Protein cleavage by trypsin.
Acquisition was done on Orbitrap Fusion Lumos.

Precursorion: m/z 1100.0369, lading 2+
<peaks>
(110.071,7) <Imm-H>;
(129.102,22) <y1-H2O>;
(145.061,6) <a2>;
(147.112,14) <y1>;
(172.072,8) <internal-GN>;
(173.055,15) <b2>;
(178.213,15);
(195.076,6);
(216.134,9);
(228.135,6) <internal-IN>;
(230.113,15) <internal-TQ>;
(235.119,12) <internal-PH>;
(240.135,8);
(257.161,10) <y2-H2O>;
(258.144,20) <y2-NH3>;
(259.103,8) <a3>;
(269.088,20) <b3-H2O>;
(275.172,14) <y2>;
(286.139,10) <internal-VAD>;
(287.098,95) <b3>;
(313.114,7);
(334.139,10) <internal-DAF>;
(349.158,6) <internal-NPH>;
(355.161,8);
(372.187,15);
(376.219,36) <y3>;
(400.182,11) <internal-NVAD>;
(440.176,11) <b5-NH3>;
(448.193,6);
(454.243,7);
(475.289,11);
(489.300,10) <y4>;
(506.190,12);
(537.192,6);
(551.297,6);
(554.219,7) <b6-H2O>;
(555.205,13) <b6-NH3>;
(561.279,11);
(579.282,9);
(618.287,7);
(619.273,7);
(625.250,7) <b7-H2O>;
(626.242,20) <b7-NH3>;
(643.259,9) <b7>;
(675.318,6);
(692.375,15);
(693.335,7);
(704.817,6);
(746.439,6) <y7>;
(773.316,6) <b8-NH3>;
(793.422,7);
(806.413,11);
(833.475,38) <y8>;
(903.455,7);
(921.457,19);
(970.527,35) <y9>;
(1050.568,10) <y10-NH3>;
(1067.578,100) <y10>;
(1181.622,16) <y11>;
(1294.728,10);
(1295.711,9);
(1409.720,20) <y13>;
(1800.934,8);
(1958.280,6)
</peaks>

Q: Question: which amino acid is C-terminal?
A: Lysine, written K.

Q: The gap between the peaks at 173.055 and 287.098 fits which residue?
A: The interval measures 114.043 and matches asparagine (N), residue mass 114.043.

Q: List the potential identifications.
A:
  DGNVADAFDINPHSGSIITQK (prob. 99%)

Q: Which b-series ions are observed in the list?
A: b2, b3 and b7.